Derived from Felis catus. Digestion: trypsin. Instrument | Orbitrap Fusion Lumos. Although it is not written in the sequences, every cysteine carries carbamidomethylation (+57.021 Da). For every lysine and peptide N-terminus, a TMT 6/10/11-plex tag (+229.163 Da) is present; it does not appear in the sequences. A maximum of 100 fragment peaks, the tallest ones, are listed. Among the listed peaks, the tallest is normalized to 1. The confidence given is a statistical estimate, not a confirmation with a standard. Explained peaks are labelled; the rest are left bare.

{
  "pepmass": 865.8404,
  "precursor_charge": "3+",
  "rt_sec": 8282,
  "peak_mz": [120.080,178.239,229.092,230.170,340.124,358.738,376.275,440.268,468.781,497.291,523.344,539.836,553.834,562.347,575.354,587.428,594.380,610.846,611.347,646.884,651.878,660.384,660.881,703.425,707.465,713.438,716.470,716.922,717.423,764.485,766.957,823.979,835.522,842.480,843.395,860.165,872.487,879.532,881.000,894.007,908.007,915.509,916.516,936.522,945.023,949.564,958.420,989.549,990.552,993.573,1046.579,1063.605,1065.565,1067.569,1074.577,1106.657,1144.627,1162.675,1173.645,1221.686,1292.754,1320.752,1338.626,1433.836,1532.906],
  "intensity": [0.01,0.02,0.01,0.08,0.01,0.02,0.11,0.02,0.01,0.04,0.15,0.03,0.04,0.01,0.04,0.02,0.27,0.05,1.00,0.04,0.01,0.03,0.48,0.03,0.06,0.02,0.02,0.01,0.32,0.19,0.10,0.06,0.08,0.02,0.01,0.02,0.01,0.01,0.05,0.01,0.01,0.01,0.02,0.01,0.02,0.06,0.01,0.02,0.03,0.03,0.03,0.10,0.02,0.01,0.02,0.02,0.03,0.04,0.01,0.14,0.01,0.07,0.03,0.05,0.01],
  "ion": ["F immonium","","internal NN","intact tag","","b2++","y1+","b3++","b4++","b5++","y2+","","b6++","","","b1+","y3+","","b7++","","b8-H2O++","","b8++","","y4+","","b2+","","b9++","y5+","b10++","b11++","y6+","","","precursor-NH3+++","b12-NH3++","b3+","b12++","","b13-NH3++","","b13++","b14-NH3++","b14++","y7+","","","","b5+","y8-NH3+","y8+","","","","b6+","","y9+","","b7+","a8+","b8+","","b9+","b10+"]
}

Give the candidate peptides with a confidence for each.
KEYGGLDVLVNNAGIAFK 99%

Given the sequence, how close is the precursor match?
Theoretical m/z = 865.8420, thus error = -1.8 ppm.

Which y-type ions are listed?
y1, y2, y3, y4, y5, y6, y7, y8 and y9.

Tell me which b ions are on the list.
b1, b2, b3, b4, b5, b6, b7, b8, b9, b10, b11, b12, b13 and b14.

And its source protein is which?
Carbonyl reductase (NADPH) (A0ABI8AGH8), residues 79 to 96; it is shared, with other genes numbering 2.